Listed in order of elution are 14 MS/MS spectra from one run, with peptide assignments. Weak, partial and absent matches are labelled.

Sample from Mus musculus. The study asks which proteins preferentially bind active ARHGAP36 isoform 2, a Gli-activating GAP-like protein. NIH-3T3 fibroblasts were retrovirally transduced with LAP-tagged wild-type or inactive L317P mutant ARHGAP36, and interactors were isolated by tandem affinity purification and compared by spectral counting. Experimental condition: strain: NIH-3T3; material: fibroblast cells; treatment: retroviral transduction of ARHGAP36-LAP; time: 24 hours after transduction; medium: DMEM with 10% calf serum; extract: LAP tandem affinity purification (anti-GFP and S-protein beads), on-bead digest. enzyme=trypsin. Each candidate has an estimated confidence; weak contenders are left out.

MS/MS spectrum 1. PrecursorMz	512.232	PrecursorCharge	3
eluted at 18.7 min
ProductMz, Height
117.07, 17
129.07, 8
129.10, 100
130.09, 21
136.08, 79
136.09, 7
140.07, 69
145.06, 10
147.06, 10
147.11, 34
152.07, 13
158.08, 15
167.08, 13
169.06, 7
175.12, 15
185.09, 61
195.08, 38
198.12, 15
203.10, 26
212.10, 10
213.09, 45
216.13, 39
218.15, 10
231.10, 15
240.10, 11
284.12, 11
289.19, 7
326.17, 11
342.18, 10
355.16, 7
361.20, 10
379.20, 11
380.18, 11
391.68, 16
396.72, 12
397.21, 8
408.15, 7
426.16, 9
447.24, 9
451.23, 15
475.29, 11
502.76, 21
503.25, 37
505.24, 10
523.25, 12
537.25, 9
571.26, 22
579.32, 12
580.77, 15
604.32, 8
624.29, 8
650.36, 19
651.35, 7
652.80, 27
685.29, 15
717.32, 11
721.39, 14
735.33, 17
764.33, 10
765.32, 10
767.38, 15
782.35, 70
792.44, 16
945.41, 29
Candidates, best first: no confident match

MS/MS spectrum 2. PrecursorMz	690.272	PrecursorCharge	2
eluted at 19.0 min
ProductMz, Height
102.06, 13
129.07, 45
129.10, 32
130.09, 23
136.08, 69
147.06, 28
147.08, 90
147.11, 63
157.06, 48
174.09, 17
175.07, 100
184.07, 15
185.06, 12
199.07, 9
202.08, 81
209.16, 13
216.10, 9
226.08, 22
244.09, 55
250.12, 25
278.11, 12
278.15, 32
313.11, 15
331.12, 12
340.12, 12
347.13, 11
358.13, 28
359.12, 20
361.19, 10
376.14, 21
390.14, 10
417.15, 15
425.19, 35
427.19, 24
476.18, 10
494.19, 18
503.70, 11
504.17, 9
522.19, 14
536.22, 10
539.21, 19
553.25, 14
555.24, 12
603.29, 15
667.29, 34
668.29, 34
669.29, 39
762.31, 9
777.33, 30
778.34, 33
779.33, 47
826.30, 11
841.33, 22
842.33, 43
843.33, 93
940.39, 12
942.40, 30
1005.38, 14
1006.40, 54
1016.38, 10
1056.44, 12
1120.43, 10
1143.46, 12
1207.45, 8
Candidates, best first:
1. SSSNYC[Propionamide]NQM[Oxidation]MK: 0.90
2. SSSNYC[Propionamide]NQMM[Oxidation]K: 0.05
The doubt is over which residue is modified.
Order not fixed by the main ion series: S3-N4
Labelled peaks (top candidate):
147.11 → y_1
278.15 → y_2
425.19 → y_3
553.25 → y_4
667.29 → y_5
841.33 → y_6
175.07 → b_2
376.14 → b_4
539.21 → b_5
129.10 → y_1-H2O
130.09 → y_1-NH3
361.19 → y_3-CH4SO
536.22 → y_4-NH3
603.29 → y_5-CH4SO
777.33 → y_6-CH4SO
494.19 → y_7-NH3++
157.06 → b_2-H2O
244.09 → b_3-H2O
358.13 → b_4-H2O
359.12 → b_4-NH3
147.08 → a_2
174.09 → internal SN-CO
184.07 → internal SN-H2O
202.08 → internal SN
250.12 → internal NY-CO
278.11 → internal NY
390.14 → internal NQM[Oxidation]
136.08 → immonium Y

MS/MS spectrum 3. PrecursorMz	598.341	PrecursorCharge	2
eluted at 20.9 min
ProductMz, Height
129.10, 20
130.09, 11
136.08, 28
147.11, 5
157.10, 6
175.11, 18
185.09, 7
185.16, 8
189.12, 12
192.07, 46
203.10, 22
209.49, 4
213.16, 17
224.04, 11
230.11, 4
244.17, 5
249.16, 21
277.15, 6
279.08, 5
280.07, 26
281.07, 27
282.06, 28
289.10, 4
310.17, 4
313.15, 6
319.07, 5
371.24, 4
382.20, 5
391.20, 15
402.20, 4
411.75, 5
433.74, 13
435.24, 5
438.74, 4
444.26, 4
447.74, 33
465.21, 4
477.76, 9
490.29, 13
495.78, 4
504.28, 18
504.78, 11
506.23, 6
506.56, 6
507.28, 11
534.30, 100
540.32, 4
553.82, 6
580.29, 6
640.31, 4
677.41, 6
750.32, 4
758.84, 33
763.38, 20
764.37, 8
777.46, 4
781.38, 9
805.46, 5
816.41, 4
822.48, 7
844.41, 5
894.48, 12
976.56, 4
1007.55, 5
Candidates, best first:
1. TTQANKHIIVA: 0.99
Order not fixed by the main ion series: Q3-A4, N5-H7
Labelled peaks:
189.12 → y_2
203.10 → b_2
402.20 → b_4
781.38 → b_7
391.20 → b_7++
894.48 → b_8
447.74 → b_8++
1007.55 → b_9
504.28 → b_9++
553.82 → b_10++
777.46 → y_7-NH3
976.56 → y_9-NH3
185.09 → b_2-H2O
313.15 → b_3-H2O
763.38 → b_7-H2O
764.37 → b_7-NH3
382.20 → b_7-H2O++
438.74 → b_8-H2O++
495.78 → b_9-NH3++
175.11 → a_2

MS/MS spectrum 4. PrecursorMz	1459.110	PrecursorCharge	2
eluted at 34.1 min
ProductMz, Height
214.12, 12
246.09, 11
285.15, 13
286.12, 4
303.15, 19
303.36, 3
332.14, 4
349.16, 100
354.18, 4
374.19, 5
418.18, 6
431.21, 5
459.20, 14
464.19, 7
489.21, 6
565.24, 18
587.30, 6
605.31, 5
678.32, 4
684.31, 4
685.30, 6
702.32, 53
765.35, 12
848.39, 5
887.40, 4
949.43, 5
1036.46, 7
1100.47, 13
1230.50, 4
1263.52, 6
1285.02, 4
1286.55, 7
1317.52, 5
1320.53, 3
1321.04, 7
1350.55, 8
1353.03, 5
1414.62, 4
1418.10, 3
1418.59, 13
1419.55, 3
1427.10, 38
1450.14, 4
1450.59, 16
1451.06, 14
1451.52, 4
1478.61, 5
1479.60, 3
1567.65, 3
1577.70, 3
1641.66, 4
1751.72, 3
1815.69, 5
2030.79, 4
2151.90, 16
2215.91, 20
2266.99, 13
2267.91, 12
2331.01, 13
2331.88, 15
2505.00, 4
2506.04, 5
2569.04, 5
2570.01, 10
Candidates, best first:
1. NVAC[Propionamide]KN[Deamidated]GQTNC[Propionamide]YQSYSTM[Oxidation]SITDC[Propionamide]R: 0.99
Order not fixed by the main ion series: N1-V2, G7-Q8, T9-N10, S16-M18, C23-R24
Labelled peaks:
349.16 → y_2
464.19 → y_3
565.24 → y_4
678.32 → y_5
765.35 → y_6
1100.47 → y_9
1263.52 → y_10
1350.55 → y_11
1478.61 → y_12
1641.66 → y_13
1815.69 → y_14
2030.79 → y_16
2215.91 → y_18
214.12 → b_2
285.15 → b_3
459.20 → b_4
587.30 → b_5
702.32 → b_6
887.40 → b_8
1567.65 → b_13
2569.04 → b_22
1285.02 → b_22++
332.14 → y_2-NH3
848.39 → y_7-CH4SO
1036.46 → y_9-CH4SO
1286.55 → y_11-CH4SO
1414.62 → y_12-CH4SO
1751.72 → y_14-CH4SO
2151.90 → y_18-CH4SO
684.31 → b_6-H2O
685.30 → b_6-NH3
1427.10 → precursor-CH4SO++
1450.59 → precursor-NH3++
246.09 → internal AC[Propionamide]
303.15 → internal C[Propionamide]K
374.19 → internal AC[Propionamide]K
418.18 → internal C[Propionamide]KN[Deamidated]
489.21 → internal AC[Propionamide]KN[Deamidated]

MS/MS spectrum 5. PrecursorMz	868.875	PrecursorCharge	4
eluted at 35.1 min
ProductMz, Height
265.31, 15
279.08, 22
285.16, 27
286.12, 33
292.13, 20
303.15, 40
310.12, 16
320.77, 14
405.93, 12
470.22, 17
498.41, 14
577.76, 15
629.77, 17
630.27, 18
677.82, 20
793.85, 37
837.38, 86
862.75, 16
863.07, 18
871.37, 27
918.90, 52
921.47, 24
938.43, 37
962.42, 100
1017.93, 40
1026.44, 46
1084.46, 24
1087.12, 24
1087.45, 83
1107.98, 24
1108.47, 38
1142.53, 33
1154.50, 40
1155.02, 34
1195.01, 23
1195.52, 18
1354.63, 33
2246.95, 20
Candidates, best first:
1. NVAC[Propionamide]KNGQTN[Ammonia-loss]C[Propionamide]YQSYSTMSITDC[Propionamide]RETGSSK: 0.15
2. NVAC[Propionamide]KN[Ammonia-loss]GQTNC[Propionamide]YQSYSTMSITDC[Propionamide]RETGSSK: 0.15
3. NVAC[Propionamide]KNGQ[Ammonia-loss]TNC[Propionamide]YQSYSTMSITDC[Propionamide]RETGSSK: 0.10
The doubt is over which residue is modified.
Labelled peaks (top candidate):
938.43 → y_8
1154.50 → y_10
577.76 → y_10++
1354.63 → y_12
677.82 → y_12++
793.85 → y_14++
837.38 → y_15++
918.90 → y_16++
962.42 → y_17++
1026.44 → y_18++
1107.98 → y_19++
1195.01 → y_20++
1087.12 → y_28+++
285.16 → b_3
1084.46 → b_10
629.77 → b_11++
1017.93 → y_18-NH3++
292.13 → internal YQ
303.15 → internal C[Propionamide]K
630.27 → b_11++ M+1
1087.45 → y_28+++ M+1
1108.47 → y_19++ M+1

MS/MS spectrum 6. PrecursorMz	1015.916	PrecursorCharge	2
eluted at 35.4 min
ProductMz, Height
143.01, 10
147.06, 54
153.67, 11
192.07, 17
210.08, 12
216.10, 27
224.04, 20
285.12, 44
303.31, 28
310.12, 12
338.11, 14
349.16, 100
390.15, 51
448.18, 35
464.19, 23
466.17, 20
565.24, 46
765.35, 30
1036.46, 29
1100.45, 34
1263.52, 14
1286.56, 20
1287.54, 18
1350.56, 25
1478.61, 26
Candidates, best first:
1. TNC[Propionamide]YQSYSTM[Oxidation]SITDC[Propionamide]R: 0.99
Order not fixed by the main ion series: T1-N2, S8-M10, S11-I12, C15-R16
Labelled peaks:
349.16 → y_2
464.19 → y_3
565.24 → y_4
765.35 → y_6
1100.45 → y_9
1263.52 → y_10
1350.56 → y_11
1478.61 → y_12
216.10 → b_2
390.15 → b_3
1036.46 → y_9-CH4SO
1286.56 → y_11-CH4SO
310.12 → internal C[Propionamide]Y-CO
338.11 → internal C[Propionamide]Y
466.17 → internal C[Propionamide]YQ

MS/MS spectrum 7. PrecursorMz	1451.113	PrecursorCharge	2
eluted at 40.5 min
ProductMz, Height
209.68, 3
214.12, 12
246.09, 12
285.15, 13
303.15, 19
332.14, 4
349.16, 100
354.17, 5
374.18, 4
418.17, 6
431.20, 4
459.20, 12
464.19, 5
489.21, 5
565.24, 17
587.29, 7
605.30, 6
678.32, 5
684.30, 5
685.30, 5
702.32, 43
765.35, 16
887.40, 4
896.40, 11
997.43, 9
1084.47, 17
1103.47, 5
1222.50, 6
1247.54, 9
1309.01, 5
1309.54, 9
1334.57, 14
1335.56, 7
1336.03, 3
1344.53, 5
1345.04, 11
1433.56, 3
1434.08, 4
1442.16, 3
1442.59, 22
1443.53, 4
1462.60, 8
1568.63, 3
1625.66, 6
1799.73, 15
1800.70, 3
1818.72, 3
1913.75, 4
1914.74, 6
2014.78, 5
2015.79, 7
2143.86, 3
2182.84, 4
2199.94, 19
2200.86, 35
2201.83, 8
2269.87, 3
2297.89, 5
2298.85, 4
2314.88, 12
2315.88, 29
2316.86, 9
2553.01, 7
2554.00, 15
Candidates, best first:
1. NVAC[Propionamide]KN[Deamidated]GQTNC[Propionamide]YQSYSTMSITDC[Propionamide]R: 0.90
2. NVAC[Propionamide]KNGQ[Deamidated]TNC[Propionamide]YQSYSTMSITDC[Propionamide]R: 0.05
The doubt is over which residue is modified.
Order not fixed by the main ion series: N1-V2, G7-Q8, C23-R24
Labelled peaks (top candidate):
349.16 → y_2
464.19 → y_3
565.24 → y_4
678.32 → y_5
765.35 → y_6
896.40 → y_7
997.43 → y_8
1084.47 → y_9
1247.54 → y_10
1334.57 → y_11
1462.60 → y_12
1625.66 → y_13
1799.73 → y_14
1913.75 → y_15
2199.94 → y_18
214.12 → b_2
285.15 → b_3
459.20 → b_4
587.29 → b_5
702.32 → b_6
887.40 → b_8
332.14 → y_2-NH3
2297.89 → y_19-NH3
1335.56 → y_22-H2O++
1336.03 → y_22-NH3++
684.30 → b_6-H2O
685.30 → b_6-NH3
1800.70 → b_15-NH3
1103.47 → b_19-H2O++
431.20 → a_4
1442.59 → precursor-NH3++
246.09 → internal AC[Propionamide]
303.15 → internal C[Propionamide]K
374.18 → internal AC[Propionamide]K
418.17 → internal C[Propionamide]KN[Deamidated]
489.21 → internal AC[Propionamide]KN[Deamidated]
1914.74 → y_15 M+1

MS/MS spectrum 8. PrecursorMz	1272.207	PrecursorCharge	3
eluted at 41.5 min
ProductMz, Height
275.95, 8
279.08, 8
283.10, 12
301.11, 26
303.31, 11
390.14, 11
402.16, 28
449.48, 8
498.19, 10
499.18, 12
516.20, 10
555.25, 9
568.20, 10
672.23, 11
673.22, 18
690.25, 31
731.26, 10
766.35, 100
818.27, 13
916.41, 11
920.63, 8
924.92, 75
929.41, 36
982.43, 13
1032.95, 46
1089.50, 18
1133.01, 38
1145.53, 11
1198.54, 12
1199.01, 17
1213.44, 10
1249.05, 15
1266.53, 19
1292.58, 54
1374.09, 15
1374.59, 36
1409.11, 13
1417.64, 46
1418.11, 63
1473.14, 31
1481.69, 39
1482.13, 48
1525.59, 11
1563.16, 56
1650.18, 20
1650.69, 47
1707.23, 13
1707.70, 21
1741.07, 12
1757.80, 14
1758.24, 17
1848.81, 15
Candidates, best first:
1. N[Deamidated]GQTNC[Propionamide]YQSYSTMSITDC[Propionamide]RETGSSKYPNC[Propionamide]AYK: 0.98
Order not fixed by the main ion series: N1-Q3, Y7-Q8, C18-K25, P27-N28, C29-K32
Labelled peaks:
555.25 → y_4
766.35 → y_6
929.41 → y_7
1848.81 → y_15
924.92 → y_15++
982.43 → y_16++
1032.95 → y_17++
1089.50 → y_18++
1133.01 → y_19++
1198.54 → y_20++
1249.05 → y_21++
1292.58 → y_22++
1374.09 → y_23++
1417.64 → y_24++
1563.16 → y_26++
1707.23 → y_28++
301.11 → b_3
402.16 → b_4
516.20 → b_5
690.25 → b_6
916.41 → y_15-NH3++
1409.11 → y_24-NH3++
1473.14 → y_25-NH3++
283.10 → b_3-H2O
498.19 → b_5-H2O
499.18 → b_5-NH3
672.23 → b_6-H2O
673.22 → b_6-NH3
1213.44 → b_10-H2O
1266.53 → precursor-NH3+++
390.14 → internal TNC[Propionamide]
1374.59 → y_23++ M+1

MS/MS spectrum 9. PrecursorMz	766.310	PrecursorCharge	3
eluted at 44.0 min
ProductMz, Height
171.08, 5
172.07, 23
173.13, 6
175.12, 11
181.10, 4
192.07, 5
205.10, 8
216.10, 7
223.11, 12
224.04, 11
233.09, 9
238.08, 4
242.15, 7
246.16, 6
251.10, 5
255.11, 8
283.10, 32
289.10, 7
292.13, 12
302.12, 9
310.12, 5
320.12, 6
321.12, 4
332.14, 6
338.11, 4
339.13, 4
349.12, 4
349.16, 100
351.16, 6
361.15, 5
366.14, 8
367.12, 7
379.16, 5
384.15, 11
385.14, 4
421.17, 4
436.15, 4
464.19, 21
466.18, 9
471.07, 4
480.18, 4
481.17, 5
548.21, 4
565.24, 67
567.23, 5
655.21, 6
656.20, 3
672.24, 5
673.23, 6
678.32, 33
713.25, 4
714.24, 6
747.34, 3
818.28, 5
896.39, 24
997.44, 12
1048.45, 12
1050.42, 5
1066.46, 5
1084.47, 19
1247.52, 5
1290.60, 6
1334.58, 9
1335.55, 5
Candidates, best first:
1. NGQ[Ammonia-loss]TNC[Propionamide]YQSYSTMSITDC[Propionamide]R: 0.65
2. N[Ammonia-loss]GQTNC[Propionamide]YQSYSTMSITDC[Propionamide]R: 0.05
The doubt is over which residue is modified.
Labelled peaks (top candidate):
175.12 → y_1
349.16 → y_2
464.19 → y_3
565.24 → y_4
678.32 → y_5
896.39 → y_7
997.44 → y_8
1084.47 → y_9
1247.52 → y_10
172.07 → b_2
283.10 → b_3
384.15 → b_4
672.24 → b_6
332.14 → y_2-NH3
548.21 → y_4-NH3
747.34 → y_6-H2O
1066.46 → y_9-H2O
366.14 → b_4-H2O
367.12 → b_4-NH3
480.18 → b_5-H2O
481.17 → b_5-NH3
655.21 → b_6-NH3
818.28 → b_7-NH3
255.11 → a_3
205.10 → internal TM-CO
216.10 → internal TN
223.11 → internal SY-CO
233.09 → internal TM
251.10 → internal SY
289.10 → internal NC[Propionamide]
292.13 → internal YQ
302.12 → internal STM-H2O
320.12 → internal STM
361.15 → internal YQS-H2O
379.16 → internal YQS
466.18 → internal C[Propionamide]YQ

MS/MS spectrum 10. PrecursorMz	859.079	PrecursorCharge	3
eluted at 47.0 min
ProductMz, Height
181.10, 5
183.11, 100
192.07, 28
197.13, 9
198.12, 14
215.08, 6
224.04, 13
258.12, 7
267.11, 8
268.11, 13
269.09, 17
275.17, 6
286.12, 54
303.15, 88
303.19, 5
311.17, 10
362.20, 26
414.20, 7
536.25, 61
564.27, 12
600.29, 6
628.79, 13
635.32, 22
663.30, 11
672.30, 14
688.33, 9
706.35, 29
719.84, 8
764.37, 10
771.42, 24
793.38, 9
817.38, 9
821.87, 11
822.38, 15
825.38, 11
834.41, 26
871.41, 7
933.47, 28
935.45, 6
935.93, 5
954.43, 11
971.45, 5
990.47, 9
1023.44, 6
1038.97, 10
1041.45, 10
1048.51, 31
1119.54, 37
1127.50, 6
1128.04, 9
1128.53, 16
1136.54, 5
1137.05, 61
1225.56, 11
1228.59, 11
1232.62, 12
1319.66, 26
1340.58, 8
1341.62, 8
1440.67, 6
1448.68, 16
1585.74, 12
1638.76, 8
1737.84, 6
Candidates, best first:
1. C[Propionamide]KPVNTFEHESLADVQAVC[Propionamide]SQK: 0.75
Labelled peaks:
275.17 → y_2
362.20 → y_3
536.25 → y_4
635.32 → y_5
706.35 → y_6
834.41 → y_7
933.47 → y_8
1048.51 → y_9
1119.54 → y_10
1232.62 → y_11
1319.66 → y_12
1448.68 → y_13
1585.74 → y_14
793.38 → y_14++
1038.97 → y_18++
1137.05 → y_20++
303.15 → b_2
990.47 → b_8
564.27 → b_9++
628.79 → b_10++
672.30 → b_11++
764.37 → b_13++
821.87 → b_14++
871.41 → b_15++
935.45 → b_16++
817.38 → y_7-NH3
1128.04 → y_20-H2O++
1128.53 → y_20-NH3++
286.12 → b_2-NH3
663.30 → b_11-H2O++
719.84 → b_12-H2O++
197.13 → internal PV
267.11 → internal EH
311.17 → internal PVN
414.20 → internal ADVQ
688.33 → internal PVNTFE
822.38 → b_14++ M+1

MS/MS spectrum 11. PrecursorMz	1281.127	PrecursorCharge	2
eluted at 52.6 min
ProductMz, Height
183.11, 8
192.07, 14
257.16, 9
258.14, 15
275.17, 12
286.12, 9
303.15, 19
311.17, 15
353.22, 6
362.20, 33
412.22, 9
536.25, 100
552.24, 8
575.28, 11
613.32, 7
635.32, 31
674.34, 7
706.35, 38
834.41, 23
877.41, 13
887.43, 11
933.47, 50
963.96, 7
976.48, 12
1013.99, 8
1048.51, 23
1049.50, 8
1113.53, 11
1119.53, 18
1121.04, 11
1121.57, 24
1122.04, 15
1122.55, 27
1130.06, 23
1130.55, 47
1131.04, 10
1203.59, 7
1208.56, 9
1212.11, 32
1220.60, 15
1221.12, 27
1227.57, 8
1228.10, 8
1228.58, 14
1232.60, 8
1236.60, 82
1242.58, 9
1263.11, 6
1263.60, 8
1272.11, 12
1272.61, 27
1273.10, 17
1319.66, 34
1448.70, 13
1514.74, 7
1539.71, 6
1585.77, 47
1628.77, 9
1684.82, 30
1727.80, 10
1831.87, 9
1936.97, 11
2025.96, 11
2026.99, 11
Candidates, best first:
1. C[Propionamide]KP[Oxidation]VNTFVHESLADVQAVC[Propionamide]SQK: 0.65
Labelled peaks:
275.17 → y_2
362.20 → y_3
536.25 → y_4
635.32 → y_5
706.35 → y_6
834.41 → y_7
933.47 → y_8
1048.51 → y_9
1119.53 → y_10
1232.60 → y_11
1319.66 → y_12
1448.70 → y_13
1585.77 → y_14
1684.82 → y_15
1831.87 → y_16
1130.06 → y_20++
303.15 → b_2
877.41 → b_7
976.48 → b_8
1113.53 → b_9
1242.58 → b_10
1628.77 → b_14
1727.80 → b_15
963.96 → b_17++
2025.96 → b_18
257.16 → y_2-H2O
258.14 → y_2-NH3
1121.04 → y_20-H2O++
286.12 → b_2-NH3
1272.11 → precursor-H2O++
1272.61 → precursor-NH3++
575.28 → internal P[Oxidation]VNTF
674.34 → internal P[Oxidation]VNTFV
1130.55 → y_20++ M+1

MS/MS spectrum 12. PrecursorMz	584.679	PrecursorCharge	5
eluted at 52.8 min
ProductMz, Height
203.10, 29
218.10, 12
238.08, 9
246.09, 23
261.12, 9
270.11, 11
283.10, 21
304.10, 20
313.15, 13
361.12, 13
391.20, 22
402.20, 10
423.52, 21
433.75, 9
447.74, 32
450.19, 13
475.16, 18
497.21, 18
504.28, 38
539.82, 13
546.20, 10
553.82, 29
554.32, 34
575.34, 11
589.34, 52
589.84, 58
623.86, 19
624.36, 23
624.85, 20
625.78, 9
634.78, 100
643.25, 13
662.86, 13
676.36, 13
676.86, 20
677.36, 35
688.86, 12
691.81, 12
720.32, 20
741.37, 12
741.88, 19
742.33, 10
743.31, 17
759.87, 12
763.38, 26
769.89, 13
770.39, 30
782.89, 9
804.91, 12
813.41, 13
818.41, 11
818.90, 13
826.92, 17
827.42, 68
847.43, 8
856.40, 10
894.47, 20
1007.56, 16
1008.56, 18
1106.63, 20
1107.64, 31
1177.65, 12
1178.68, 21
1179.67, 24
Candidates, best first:
1. TTQANKHIIVAC[Propionamide]EGNPYVPVHFDASV with a calcium ion in place of two protons (+37.947 Da) (unlocalised): 0.40
Labelled peaks:
634.78 → y_11++
691.81 → y_12++
720.32 → y_13++
203.10 → b_2
402.20 → b_4
391.20 → b_7++
894.47 → b_8
447.74 → b_8++
1007.56 → b_9
504.28 → b_9++
1106.63 → b_10
553.82 → b_10++
1177.65 → b_11
589.34 → b_11++
676.36 → b_12++
625.78 → y_11-H2O++
313.15 → b_3-H2O
763.38 → b_7-H2O
361.12 → internal C[Propionamide]EG
475.16 → internal C[Propionamide]EGN
554.32 → b_10++ M+1
589.84 → b_11++ M+1
676.86 → b_12++ M+1
1008.56 → b_9 M+1

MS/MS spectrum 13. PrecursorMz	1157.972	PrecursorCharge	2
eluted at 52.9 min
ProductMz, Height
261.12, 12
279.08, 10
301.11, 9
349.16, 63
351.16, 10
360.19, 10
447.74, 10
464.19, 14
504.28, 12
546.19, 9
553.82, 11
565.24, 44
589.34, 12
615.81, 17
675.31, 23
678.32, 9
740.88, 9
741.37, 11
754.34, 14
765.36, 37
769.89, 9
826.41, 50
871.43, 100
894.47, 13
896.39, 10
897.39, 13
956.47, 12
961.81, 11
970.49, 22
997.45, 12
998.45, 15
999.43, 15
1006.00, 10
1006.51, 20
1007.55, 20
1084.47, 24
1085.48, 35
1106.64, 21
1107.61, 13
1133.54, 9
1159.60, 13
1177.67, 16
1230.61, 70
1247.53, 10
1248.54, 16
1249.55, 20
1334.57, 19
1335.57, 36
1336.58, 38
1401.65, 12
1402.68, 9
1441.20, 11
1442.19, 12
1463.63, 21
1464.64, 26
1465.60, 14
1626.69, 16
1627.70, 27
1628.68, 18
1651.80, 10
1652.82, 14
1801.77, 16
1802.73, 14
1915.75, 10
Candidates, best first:
1. N[Deamidated]GQTNC[Propionamide]YQSYSTMSITDC[Propionamide]R: 0.50
2. NGQTNC[Propionamide]YQ[Deamidated]SYSTMSITDC[Propionamide]R: 0.40
3. NGQ[Deamidated]TNC[Propionamide]YQSYSTMSITDC[Propionamide]R: 0.05
The doubt is over which residue is modified.
Labelled peaks (top candidate):
349.16 → y_2
464.19 → y_3
565.24 → y_4
678.32 → y_5
765.36 → y_6
896.39 → y_7
997.45 → y_8
1084.47 → y_9
1247.53 → y_10
1334.57 → y_11
301.11 → b_3
998.45 → y_8 M+1

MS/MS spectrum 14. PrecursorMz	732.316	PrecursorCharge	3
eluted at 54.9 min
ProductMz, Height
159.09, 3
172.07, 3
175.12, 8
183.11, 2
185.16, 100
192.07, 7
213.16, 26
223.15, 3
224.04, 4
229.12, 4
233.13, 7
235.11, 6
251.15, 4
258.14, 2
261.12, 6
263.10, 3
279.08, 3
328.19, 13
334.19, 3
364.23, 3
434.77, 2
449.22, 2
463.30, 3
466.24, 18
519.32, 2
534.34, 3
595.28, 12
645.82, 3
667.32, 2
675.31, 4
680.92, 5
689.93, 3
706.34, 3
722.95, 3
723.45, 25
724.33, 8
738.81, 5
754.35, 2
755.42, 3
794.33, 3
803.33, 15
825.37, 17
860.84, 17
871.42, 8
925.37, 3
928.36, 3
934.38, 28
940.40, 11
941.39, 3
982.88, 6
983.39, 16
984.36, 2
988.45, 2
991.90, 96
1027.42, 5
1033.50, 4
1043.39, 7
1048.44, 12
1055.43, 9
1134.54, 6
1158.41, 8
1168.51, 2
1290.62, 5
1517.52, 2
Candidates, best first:
1. VIDFDENTALDDTEEGSFR with a sodium ion in place of a proton (+21.982 Da); the site is not settled: 0.90
Labelled peaks:
175.12 → y_1
466.24 → y_4
595.28 → y_5
724.33 → y_6
825.37 → y_7
940.40 → y_8
1055.43 → y_9
1168.51 → y_10
803.33 → y_14++
860.84 → y_15++
934.38 → y_16++
991.90 → y_17++
1048.44 → y_18++
213.16 → b_2
328.19 → b_3
449.22 → y_4-NH3
794.33 → y_14-H2O++
925.37 → y_16-H2O++
982.88 → y_17-H2O++
983.39 → y_17-NH3++
185.16 → a_2
229.12 → internal ID
235.11 → internal SF
263.10 → internal DF